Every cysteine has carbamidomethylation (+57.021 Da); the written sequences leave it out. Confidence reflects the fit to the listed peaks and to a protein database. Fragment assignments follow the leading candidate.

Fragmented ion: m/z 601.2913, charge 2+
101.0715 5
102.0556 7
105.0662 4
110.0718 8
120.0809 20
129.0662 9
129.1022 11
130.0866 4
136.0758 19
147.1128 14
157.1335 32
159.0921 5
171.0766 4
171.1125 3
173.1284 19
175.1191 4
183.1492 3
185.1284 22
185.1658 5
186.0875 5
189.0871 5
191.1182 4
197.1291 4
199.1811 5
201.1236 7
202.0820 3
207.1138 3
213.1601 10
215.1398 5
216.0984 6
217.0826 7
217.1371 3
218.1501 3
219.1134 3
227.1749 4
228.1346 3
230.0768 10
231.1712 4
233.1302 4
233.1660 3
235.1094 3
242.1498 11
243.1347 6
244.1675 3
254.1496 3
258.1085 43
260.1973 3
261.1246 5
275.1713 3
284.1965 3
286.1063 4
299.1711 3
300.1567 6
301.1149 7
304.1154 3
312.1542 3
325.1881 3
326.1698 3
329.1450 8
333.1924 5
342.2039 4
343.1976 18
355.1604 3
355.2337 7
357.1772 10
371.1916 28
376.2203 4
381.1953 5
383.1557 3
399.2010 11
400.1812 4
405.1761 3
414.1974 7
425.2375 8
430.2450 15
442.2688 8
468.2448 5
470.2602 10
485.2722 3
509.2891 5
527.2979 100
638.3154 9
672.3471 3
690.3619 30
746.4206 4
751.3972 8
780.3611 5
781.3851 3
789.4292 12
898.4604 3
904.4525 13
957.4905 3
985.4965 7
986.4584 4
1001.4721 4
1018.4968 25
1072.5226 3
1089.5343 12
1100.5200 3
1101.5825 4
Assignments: y1 +K at 147.11; y2 +A at 218.15; y4 +GT at 376.22; y6 +FD at 638.32; y7 +I at 751.40; y8 +F at 898.46; y9 +S at 985.50; y10 +D at 1100.52; b2 +TD at 217.08; b3 +S at 304.12; y1-18 at 129.10; y1-17 at 130.09; y2-17 at 201.12; b3-18 at 286.11; a2 at 189.09; immonium F at 120.08
Candidates, best first:
1. TDSFIFDGTAK: fairly confident, 90%
Mods: none | Chemical formula: C54H80N12O19 | Precursor error: +1.5 ppm | Explained intensity: 13% | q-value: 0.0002 | Measured neutral mass: 1200.568 Da | Stretches of unproven order: F6-D7, G8-T9
Probable co-eluting peptide: LANDVYPPWK (2+), giving b2 at 185.13; b3 at 299.17; y2 at 333.19; b4 at 414.20; y3 at 430.25; y4 at 527.30; y5 at 690.36; y6 at 789.43; y7 at 904.45; y8 at 1018.50; y9 at 1089.53

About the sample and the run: For digestion, trypsin was used. For these spectra the fragmentation method was HCD.